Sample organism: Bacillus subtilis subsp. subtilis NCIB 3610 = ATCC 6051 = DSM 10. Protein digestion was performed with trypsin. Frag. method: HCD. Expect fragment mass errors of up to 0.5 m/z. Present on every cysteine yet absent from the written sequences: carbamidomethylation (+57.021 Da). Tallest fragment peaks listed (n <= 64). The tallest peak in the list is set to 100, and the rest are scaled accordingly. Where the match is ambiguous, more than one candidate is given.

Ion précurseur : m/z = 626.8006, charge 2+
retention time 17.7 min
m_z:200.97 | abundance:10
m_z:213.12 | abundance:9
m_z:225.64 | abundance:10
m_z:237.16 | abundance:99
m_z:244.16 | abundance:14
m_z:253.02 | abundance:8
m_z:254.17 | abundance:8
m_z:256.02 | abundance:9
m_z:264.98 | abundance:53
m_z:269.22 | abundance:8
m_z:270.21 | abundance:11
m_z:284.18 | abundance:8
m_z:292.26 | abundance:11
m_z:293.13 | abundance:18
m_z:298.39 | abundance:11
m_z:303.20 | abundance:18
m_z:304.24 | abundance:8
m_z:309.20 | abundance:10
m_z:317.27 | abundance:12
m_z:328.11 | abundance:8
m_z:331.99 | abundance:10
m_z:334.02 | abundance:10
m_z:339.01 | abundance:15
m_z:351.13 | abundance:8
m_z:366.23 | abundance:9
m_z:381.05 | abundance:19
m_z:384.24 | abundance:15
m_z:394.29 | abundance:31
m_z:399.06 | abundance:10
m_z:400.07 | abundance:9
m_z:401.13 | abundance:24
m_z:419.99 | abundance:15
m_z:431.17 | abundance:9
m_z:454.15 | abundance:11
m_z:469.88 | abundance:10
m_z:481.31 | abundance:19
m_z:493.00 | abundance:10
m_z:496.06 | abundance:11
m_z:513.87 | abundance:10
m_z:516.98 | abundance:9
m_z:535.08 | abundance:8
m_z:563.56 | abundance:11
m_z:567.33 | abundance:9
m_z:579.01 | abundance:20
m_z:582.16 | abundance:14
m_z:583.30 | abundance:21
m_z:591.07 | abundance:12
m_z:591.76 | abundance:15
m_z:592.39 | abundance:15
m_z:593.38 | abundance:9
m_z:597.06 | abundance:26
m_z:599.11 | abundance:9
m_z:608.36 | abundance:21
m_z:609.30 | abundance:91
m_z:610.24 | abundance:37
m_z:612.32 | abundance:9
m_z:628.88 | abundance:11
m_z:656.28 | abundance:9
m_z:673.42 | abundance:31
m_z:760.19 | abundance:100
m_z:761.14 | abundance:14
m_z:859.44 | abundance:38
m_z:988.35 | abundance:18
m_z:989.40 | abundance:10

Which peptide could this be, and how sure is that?
TYEVSGGQQQR
Assignment confidence: 0.99
Lower-ranked matches: none

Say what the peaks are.
237.16  a(2)
264.98  b(2)
303.20  y(2)
366.23  a(3)
394.29  b(3)
431.17  y(3)
673.42  y(6)
760.19  y(7)
761.14  y(7) 13C
859.44  y(8)
988.35  y(9)
989.40  y(9) 13C

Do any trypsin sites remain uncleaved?
Count: 0.

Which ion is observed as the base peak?
That's y(7) at m/z 760.19, in other words the last 7 residues (SGGQQQR), charge 1+.